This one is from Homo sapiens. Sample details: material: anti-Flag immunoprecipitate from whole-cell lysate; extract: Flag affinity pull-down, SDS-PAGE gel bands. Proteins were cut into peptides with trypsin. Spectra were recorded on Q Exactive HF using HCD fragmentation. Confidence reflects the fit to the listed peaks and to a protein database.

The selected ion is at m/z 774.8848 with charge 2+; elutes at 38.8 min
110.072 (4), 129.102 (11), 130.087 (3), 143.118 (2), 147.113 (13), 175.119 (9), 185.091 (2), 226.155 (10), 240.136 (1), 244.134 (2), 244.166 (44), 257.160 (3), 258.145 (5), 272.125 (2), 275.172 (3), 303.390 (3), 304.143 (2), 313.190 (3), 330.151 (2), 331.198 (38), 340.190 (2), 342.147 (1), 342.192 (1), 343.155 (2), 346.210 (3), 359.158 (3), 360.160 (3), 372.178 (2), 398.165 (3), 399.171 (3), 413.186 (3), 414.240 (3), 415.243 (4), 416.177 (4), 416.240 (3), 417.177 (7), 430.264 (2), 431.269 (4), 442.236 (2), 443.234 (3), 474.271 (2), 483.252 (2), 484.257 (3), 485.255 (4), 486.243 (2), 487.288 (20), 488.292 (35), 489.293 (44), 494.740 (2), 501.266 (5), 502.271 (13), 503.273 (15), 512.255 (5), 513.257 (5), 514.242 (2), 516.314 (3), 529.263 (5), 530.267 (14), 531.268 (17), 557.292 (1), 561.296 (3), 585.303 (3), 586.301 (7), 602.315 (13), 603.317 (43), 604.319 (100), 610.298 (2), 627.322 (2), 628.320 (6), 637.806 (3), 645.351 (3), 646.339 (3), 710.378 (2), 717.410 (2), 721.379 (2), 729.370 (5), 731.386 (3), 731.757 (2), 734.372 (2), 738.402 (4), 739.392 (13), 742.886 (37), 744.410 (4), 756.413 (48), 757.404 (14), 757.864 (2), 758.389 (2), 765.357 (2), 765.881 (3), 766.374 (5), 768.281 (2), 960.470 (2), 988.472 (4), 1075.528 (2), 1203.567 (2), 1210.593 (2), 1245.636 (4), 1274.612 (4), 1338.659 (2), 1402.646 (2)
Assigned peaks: 742.886 precursor-CH4SO(2+), 147.113 y1, 129.102 y1-H2O, 628.320 b6, 766.374 precursor-NH3(2+), 258.145 y2-NH3, 1245.636 y12, 988.472 b9, 1274.612 b12, 561.296 y5, 346.210 y3, 130.087 y1-NH3, 275.172 y2, 765.881 precursor-H2O(2+), 637.806 b12(2+), 257.160 y2-H2O, 1203.567 b11, 304.143 b2, 1402.646 b13, 474.271 y4, 494.740 b9(2+), 1338.659 b13-CH4SO, 557.292 b5
Proposed peptide: M[+15.9949]RPGVAC[+71.0371]SVSQAQK
Probability correct: 35%
Could also be: another sequence or form - 65%
Measured neutral mass: 1547.755 Da